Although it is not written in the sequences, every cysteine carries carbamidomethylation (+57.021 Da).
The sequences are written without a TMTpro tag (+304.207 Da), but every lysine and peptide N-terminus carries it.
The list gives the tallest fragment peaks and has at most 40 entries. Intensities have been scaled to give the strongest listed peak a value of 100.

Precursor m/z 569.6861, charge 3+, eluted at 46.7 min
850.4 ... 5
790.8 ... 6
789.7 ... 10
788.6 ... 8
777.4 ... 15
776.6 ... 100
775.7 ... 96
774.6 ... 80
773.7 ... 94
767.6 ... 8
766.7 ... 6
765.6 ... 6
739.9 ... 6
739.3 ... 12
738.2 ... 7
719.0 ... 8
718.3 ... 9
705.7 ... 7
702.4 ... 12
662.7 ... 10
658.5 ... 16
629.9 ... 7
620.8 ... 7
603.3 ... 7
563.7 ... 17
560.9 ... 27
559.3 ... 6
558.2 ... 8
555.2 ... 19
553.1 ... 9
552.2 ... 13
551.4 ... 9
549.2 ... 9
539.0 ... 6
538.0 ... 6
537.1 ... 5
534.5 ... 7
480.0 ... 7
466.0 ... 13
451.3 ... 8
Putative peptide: SGPGVVTTKPR
Probability correct: 0.90
PTMs: only the fixed ones
Molecular formula: C63[13C]14H133N17[15N]4O21
Theoretical neutral mass: 1706.0336 Da
Precursor error: +1.7 ppm
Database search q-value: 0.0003
Taxon: Rattus norvegicus
Precursor neutral mass: 1706.036 Da
Peak assignments: 563.7 is p-H2O+++; 603.3 is b4; 629.9 is y9++; 658.5 is y10++; 702.4 is b5; 718.3 is b9++

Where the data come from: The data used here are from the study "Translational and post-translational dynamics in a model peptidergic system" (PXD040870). Taxonomy: Rattus norvegicus. Proteome and phosphoproteome of rat supraoptic nucleus (neuronal cell bodies) and neurointermediate lobe (axonal terminals) were compared between control rats and rats water-deprived for 48 hours. Samples were TMTpro 16-plex labelled, pooled and fractionated by high pH reversed-phase chromatography before LC-MS/MS. The sample: strain: Sprague Dawley; material: supraoptic nucleus (neuronal cell bodies); group: treatments mixed within TMT plex: control and 48 h water deprivation; fraction: 13. Cleavage enzyme: trypsin. For these measurements the instrument was Orbitrap Fusion Lumos and fragmentation was done by CID. Low-resolution MS/MS; allow 0.5 m/z on fragment masses.